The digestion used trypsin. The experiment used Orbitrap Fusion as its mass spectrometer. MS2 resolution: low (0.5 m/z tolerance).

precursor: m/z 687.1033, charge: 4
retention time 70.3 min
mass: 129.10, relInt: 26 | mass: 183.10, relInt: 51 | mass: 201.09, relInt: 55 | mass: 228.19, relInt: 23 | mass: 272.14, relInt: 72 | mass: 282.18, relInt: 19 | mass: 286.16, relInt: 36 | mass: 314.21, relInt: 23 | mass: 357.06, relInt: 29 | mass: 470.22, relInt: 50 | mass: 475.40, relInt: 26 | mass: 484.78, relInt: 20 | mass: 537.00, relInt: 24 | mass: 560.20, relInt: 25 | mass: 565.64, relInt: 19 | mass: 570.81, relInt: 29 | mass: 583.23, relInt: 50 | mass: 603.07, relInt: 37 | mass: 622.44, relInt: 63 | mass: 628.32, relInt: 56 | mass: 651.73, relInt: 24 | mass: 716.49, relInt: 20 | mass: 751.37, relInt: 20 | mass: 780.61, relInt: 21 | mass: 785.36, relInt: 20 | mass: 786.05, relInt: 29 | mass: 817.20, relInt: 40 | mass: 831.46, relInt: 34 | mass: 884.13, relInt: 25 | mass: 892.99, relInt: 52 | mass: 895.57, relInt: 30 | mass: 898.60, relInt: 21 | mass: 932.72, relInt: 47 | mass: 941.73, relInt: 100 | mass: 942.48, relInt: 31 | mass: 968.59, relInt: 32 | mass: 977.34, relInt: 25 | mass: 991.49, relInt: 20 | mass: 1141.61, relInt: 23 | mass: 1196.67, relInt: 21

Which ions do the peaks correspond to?
- 475.40: y3
- 603.07: y4
- 716.49: y5
- 831.46: y6
- 968.59: y7
- 484.78: y7++
- 1196.67: y9
- 785.36: y14++
- 892.99: y17++
- 941.73: y18++
- 628.32: y18+++
- 977.34: y19++
- 286.16: b3
- 470.22: b5
- 583.23: b6
- 884.13: y17-H2O++
- 651.73: y19+++ or b15-H2O++

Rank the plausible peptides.
#1 LGDLALPIAPGTGSGTGAEVHDLQHYR, very strong, 99%

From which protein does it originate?
Putative maltooligosyltrehalose synthase (MSMEG3192, A4ZHS7), residues 160 to 186.

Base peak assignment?
m/z 941.73 is assigned as y18++, that is, the last 18 residues (PGTGSGTGAEVHDLQHYR), charge 2+.

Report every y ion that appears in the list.
y3, y4, y5, y6, y7, y9, y14, y17, y18 and y19.

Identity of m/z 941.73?
Assignment for m/z 941.73: y18++, i.e. the last 18 residues (PGTGSGTGAEVHDLQHYR), charge 2+.